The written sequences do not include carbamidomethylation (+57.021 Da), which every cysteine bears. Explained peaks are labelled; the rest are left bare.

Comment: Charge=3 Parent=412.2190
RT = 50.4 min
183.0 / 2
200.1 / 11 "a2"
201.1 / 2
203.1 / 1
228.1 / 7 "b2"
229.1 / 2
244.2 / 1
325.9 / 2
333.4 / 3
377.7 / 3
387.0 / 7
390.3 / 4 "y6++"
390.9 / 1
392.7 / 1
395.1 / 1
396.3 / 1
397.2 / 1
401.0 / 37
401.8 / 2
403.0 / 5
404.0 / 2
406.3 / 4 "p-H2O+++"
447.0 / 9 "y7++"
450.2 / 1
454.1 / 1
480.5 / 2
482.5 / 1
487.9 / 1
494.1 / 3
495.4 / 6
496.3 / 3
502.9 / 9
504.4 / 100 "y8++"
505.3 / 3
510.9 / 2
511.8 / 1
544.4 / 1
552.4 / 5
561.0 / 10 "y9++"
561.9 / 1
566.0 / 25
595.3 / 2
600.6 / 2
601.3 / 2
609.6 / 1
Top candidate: NLDIERPSYK, very high, 99%
Calculated mass: 1233.6354 Da | Intensity explained: 50% | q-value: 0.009 | Precursor neutral mass: 1233.635 Da

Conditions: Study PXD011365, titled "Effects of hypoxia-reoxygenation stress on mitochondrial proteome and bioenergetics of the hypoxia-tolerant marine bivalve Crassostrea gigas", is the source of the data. The sample was sourced from Magallana gigas. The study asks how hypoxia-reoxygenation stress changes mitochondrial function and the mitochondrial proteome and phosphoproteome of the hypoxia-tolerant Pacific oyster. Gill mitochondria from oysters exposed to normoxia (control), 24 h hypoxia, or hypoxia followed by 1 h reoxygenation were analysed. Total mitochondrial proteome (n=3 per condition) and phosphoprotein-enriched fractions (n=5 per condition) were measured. Conditions of this sample: material: gill mitochondria; extract: phosphoprotein-enriched mitochondrial proteins. The proteins were cleaved with trypsin. The peptide ions were fragmented by CID. Low-resolution MS/MS; allow 0.5 m/z on fragment masses.